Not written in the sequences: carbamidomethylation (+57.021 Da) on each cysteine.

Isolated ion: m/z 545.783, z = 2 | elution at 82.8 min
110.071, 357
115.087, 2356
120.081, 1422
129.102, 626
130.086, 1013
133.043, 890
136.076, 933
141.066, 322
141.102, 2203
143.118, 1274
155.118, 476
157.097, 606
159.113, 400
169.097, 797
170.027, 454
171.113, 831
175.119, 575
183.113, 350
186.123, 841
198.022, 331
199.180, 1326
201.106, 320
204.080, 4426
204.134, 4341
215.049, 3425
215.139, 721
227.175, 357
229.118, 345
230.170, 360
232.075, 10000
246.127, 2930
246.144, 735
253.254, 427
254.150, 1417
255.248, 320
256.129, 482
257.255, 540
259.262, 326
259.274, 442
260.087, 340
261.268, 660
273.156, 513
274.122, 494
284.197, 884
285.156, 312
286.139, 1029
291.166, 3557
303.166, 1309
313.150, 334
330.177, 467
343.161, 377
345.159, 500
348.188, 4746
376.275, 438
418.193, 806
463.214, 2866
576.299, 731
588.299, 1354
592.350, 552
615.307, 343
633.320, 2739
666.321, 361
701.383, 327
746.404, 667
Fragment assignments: no assignments
Leading candidate: unknown
Neutral mass: 1089.551 Da

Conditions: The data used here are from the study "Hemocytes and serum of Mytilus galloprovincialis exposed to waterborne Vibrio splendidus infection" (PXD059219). Source species: Mytilus galloprovincialis. Experimental condition: run type: fraction series; material: hemocytes; tmt mix: 5 control and 5 Vibrio splendidus infected pools; fraction: high pH fraction 1. Protein cleavage by trypsin. The mass spectrometer used for acquisition was LTQ Orbitrap Elite.